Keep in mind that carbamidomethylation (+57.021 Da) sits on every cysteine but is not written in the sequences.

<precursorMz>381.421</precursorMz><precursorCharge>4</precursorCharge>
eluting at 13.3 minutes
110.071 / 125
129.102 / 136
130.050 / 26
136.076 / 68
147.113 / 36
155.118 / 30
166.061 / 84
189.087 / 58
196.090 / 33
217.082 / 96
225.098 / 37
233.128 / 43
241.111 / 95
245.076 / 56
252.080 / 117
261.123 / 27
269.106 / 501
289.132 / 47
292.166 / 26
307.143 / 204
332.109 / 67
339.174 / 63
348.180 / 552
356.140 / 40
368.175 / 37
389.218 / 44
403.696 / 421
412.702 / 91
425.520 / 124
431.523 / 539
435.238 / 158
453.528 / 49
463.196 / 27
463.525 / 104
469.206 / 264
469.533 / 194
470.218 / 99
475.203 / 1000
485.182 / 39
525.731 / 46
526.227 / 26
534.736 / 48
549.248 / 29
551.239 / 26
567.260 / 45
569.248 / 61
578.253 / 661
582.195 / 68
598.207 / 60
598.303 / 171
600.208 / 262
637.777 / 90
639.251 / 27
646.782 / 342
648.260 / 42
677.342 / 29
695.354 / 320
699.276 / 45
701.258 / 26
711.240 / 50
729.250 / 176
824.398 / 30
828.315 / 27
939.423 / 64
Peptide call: VMHSEDEPYKCK
Assignment confidence: 99%
Mods: only the fixed ones
Chemical formula: C64H99N17O22S2
Share of listed intensity explained: 77%
Peak assignments:
147.113 → y1 +K
307.143 → y2 +C
435.238 → y3 +K
598.303 → y4 +Y
695.354 → y5 +P
348.180 → y5++
824.398 → y6 +E
412.702 → y6++
939.423 → y7 +D
470.218 → y7++
534.736 → y8++ +E
578.253 → y9++ +S
646.782 → y10++ +H
431.523 → y10+++
475.203 → y11+++ +M
368.175 → b3 +VMH
699.276 → b6 +SED
828.315 → b7 +E
129.102 → y1-H2O
289.132 → y2-H2O
403.696 → y6-H2O++
525.731 → y8-H2O++
526.227 → y8-NH3++
569.248 → y9-H2O++
637.777 → y10-H2O++
189.087 → internal SE-CO
217.082 → internal SE
225.098 → internal HS
233.128 → internal PY-CO
241.111 → internal MH-CO
245.076 → internal ED
261.123 → internal PY
269.106 → internal MH
292.166 → internal YK
332.109 → internal SED
356.140 → internal MHS
389.218 → internal PYK
485.182 → internal MHSE
549.248 → internal PYKC
110.071 → Imm-H
136.076 → Imm-Y

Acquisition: Peptide fragmentation: HCD. The sample consists of synthetic peptides.